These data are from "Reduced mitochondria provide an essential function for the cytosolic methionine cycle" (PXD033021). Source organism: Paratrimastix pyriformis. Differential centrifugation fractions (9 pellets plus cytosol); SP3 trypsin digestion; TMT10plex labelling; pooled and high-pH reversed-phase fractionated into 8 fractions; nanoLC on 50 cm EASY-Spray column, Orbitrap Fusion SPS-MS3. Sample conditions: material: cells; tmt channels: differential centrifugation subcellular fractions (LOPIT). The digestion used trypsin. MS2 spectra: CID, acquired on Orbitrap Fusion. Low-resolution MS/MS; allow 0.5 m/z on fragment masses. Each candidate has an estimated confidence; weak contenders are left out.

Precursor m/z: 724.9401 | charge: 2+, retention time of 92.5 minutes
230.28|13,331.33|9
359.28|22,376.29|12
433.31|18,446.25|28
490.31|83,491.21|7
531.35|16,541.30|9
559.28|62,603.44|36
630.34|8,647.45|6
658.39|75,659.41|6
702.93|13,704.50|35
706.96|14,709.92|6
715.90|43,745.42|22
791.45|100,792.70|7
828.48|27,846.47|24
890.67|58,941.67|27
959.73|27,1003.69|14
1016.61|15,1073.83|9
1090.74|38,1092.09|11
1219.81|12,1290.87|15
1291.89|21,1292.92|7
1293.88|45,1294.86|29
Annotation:
* 376.29 = y1
* 433.31 = y2
* 490.31 = y3
* 603.44 = y4
* 704.50 = y5
* 791.45 = y6
* 890.67 = y7
* 1003.69 = y8
* 1090.74 = y9
* 446.25 = b2
* 559.28 = b3
* 658.39 = b4
* 745.42 = b5
* 846.47 = b6
* 1016.61 = b8
* 541.30 = b3-H2O
* 828.48 = b6-H2O
* 941.67 = b7-H2O
* 331.33 = a1
* 531.35 = a3
* 630.34 = a4
* 359.28 = b1 or y1-NH3
* 715.90 = prec-H2O²⁺
* 491.21 = y3 isotope
* 659.41 = b4 isotope
Peptide call: [TMT6plex]-ESLVSTIGGK[TMT6plex]
Confidence: 99%
Mods: a TMT 6/10/11-plex tag on the N-terminus and a TMT 6/10/11-plex tag on K10; Chemical formula: C58[13C]8H115N13[15N]2O20; Calculated monoisotopic mass: 1447.8652 Da; Share of listed intensity explained: 77%; Bond coverage: 9 of 9; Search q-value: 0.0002; Protein's organism: Paratrimastix pyriformis; Precursor neutral mass: 1447.866 Da; Order not fixed by the main ion series: none